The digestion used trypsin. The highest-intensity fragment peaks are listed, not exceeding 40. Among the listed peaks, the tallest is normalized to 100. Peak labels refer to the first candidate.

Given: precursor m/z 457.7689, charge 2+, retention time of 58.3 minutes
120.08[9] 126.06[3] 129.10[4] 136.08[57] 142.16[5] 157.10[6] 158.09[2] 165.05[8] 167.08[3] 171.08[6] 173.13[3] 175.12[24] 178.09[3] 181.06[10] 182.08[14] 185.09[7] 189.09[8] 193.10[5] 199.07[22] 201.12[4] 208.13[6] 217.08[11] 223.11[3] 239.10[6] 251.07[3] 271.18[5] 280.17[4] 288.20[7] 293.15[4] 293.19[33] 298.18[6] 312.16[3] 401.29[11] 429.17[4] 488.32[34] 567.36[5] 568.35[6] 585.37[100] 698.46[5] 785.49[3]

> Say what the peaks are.
175.12 y1+
288.20 y2+
401.29 y3+
488.32 y4+
585.37 y5+
293.19 y5++
698.46 y6+
785.49 y7+
217.08 b2+
158.09 y1-NH3+
271.18 y2-NH3+
567.36 y5-H2O+
568.35 y5-NH3+
199.07 b2-H2O+
312.16 b3-H2O+
189.09 a2+
157.10 internal PS-CO
167.08 internal PS-H2O
173.13 internal SL-CO
185.09 internal PS
201.12 internal SL
280.17 internal SLP-H2O
298.18 internal SLP

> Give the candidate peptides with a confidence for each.
ESLPSLLR, probability 99%

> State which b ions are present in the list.
b2.

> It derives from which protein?
MPN domain-containing protein (PTSG_11104, F2US55, Salpingoeca rosetta), residues 514 to 521.